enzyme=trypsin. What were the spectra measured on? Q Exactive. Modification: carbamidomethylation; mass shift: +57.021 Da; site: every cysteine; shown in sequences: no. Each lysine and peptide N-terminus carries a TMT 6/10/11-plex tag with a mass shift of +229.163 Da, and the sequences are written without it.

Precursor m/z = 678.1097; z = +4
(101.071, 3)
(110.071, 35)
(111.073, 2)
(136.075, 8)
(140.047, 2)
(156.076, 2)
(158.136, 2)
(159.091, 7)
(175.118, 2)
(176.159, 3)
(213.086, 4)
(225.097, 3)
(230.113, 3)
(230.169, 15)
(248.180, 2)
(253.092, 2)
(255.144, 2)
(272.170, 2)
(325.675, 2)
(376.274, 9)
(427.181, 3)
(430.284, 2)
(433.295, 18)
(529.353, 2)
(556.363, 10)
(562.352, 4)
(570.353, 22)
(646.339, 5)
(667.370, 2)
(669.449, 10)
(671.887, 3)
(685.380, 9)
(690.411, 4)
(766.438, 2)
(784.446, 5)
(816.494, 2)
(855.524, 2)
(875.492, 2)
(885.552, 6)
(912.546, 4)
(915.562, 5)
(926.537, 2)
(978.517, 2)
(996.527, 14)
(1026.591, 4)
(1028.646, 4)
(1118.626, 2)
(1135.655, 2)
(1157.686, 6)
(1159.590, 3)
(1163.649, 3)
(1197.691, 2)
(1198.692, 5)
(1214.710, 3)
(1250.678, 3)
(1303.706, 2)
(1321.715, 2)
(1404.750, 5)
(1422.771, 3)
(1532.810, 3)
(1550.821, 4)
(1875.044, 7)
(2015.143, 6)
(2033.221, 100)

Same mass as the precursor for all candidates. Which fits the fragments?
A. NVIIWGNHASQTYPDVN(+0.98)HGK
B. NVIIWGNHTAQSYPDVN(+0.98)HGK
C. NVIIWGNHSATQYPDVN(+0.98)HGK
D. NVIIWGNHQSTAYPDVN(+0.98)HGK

C: NVIIWGNHSATQYPDVN(+0.98)HGK. b and y ions that find a matching peak: 15 for A, 14 for B, 17 for C and 14 for D.

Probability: 99%
Peaks accounted for: 101.071 = imm(Q) | 110.071 = imm(H) | 111.073 = imm(H) isotope | 136.075 = imm(Y) | 159.091 = imm(W) | 213.086 = int. PD | 225.097 = int. HS | 230.113 = int. TQ | 230.169 = intact tag | 253.092 = int. N(+0.98)H | 376.274 = y1 | 427.181 = int. PDVN(+0.98) | 433.295 = y2 | 556.363 = b3 | 570.353 = y3 | 667.370 = y4-H2O | 669.449 = b4 | 685.380 = y4 | 784.446 = y5 | 855.524 = b5 | 912.546 = b6 | 978.517 = y7-H2O | 996.527 = y7 | 1026.591 = b7 | 1135.655 = a8 | 1159.590 = y8 | 1163.649 = b8 | 1250.678 = b9 | 1303.706 = b10-H2O | 1321.715 = b10 | 1404.750 = b11-H2O | 1422.771 = b11 | 1532.810 = b12-H2O | 1550.821 = b12